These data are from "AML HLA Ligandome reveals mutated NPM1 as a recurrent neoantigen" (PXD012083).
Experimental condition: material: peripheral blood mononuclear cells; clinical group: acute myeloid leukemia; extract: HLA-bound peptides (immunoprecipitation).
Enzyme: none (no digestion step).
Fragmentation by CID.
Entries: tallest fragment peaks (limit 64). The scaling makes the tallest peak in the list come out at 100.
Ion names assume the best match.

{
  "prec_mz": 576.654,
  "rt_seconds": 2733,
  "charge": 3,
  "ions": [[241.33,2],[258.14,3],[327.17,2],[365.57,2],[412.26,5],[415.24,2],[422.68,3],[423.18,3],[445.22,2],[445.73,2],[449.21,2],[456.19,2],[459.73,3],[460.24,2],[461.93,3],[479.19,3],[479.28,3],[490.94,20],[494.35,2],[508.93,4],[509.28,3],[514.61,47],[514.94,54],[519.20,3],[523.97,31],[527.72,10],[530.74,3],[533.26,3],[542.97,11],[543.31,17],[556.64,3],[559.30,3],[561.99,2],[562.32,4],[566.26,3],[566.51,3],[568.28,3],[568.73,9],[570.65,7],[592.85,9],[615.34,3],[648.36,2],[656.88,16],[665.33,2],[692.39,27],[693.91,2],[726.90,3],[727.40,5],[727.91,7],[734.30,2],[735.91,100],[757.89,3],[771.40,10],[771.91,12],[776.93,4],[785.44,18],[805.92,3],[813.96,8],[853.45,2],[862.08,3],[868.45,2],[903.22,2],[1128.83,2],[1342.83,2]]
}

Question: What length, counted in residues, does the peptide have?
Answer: 16 residues long.

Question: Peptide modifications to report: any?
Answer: No reportable modification.

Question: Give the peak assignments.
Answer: 415.24 is y7 2+ | 479.28 is y8 2+ | 543.31 is y9 2+ | 592.85 is y10 2+ | 656.88 is y11 2+ | 692.39 is y12 2+ | 735.91 is y13 2+ | 490.94 is y13 3+ | 785.44 is y14 2+ | 523.97 is y14 3+ | 813.96 is y15 2+ | 542.97 is y15 3+ | 258.14 is b3 | 771.40 is b8 | 648.36 is y11-NH3 2+ | 726.90 is y13-H2O 2+ | 727.40 is y13-NH3 2+ | 776.93 is y14-NH3 2+ | 327.17 is b4-H2O | 570.65 is precursor-H2O 3+

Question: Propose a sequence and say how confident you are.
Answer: TGVSAQVQKQRARELG, confident, 99%